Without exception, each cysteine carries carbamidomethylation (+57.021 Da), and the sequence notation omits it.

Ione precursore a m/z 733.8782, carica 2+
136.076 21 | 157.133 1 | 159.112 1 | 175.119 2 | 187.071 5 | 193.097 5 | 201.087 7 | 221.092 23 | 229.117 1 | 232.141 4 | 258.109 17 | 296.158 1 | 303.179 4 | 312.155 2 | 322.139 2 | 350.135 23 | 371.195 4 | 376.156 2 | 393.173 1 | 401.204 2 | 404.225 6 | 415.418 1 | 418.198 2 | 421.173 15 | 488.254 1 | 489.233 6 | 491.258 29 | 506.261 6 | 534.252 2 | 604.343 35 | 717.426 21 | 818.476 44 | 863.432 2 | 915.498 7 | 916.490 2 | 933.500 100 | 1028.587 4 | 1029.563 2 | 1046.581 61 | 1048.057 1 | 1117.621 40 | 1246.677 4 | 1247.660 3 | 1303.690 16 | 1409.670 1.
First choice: YGEALDTLLSTAGR - 99%
PTMs: none
Formula: C63H103N17O23
Theoretical neutral mass: 1465.7413 Da
Error: +0.4 ppm
Explained intensity: 95%
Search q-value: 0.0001
Protein match: DmX-like protein 2 isoform X1 (LOC113503468, A0A7E5WLM7)
Precursor neutral mass: 1465.742 Da
Residues whose order the peaks leave open: none
Ions assigned: 175.119 (y1) | 232.141 (y2) | 303.179 (y3) | 404.225 (y4) | 491.258 (y5) | 604.343 (y6) | 717.426 (y7) | 818.476 (y8) | 933.500 (y9) | 1046.581 (y10) | 1117.621 (y11) | 1246.677 (y12) | 1303.690 (y13) | 221.092 (b2) | 350.135 (b3) | 421.173 (b4) | 534.252 (b5) | 915.498 (y9-18) | 1028.587 (y10-18) | 1029.563 (y10-17) | 193.097 (a2) | 322.139 (a3) | 506.261 (a5) | 187.071 (internal-GE) | 201.087 (internal-EA) | 229.117 (internal-LD) | 258.109 (internal-GEA) | 371.195 (internal-GEAL) | 401.204 (internal-ALDT) | 136.076 (Y immonium)

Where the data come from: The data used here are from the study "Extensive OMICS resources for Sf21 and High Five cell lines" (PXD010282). The study's record names Spodoptera frugiperda and Trichoplusia ni. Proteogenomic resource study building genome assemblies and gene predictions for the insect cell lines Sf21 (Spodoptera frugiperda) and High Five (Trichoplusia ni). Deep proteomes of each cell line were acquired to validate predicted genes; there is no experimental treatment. The sample: strain: High Five; material: cells; extract: tryptic peptides, high pH reversed-phase prefractionated; method: MaxQuant Andromeda peak list, HCD FTMS. Digestion was done with trypsin. These are deconvoluted peaks, so an ion of higher charge, the precursor included, can appear at its 1+ m/z.